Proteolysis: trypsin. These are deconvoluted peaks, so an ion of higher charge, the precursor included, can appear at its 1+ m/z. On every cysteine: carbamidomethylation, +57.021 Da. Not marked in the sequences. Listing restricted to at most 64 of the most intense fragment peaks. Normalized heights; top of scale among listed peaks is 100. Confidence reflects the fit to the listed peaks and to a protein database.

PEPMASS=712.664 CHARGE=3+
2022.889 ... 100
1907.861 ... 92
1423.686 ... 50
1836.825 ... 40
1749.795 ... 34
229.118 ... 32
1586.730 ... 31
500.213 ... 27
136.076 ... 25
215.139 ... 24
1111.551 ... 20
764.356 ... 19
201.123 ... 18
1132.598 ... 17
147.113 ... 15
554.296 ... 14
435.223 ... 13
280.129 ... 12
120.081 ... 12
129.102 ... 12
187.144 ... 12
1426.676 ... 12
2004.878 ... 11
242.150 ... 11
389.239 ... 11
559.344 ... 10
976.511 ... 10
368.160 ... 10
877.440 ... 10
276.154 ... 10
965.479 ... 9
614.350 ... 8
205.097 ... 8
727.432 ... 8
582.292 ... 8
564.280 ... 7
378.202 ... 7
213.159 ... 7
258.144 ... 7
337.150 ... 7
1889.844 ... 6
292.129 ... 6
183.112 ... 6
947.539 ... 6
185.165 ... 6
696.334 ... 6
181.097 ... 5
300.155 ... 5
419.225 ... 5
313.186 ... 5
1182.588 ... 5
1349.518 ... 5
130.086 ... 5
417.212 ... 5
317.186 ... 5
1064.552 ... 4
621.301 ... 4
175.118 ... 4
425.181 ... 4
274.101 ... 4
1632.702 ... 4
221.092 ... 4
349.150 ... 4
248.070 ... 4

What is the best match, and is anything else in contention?
1) IDASYYGYRDEEDGILEK 99%

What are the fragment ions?
147.113 [y_1] | 276.154 [y_2] | 389.239 [y_3] | 559.344 [y_5] | 1586.730 [y_13] | 1749.795 [y_14] | 1836.825 [y_15] | 1907.861 [y_16] | 2022.889 [y_17] | 229.118 [b_2] | 300.155 [b_3] | 129.102 [y_1-H2O] | 130.086 [y_1-NH3] | 258.144 [y_2-H2O] | 1889.844 [y_16-H2O] | 2004.878 [y_17-H2O] | 201.123 [a_2] | 221.092 [int. YG] | 274.101 [int. DAS] | 136.076 [immonium Y]

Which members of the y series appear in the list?
y1, y2, y3, y5, y13, y14, y15, y16 and y17.

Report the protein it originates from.
Pre-mRNA-splicing factor ISY1 homolog (LOC104234644, A0A1U7XJ83, Nicotiana sylvestris), residues 162 to 179; number of other genes with the same peptide: 2.

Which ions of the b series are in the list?
b2 and b3.

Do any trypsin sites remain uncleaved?
Missed cleavage count: 1; located after R9.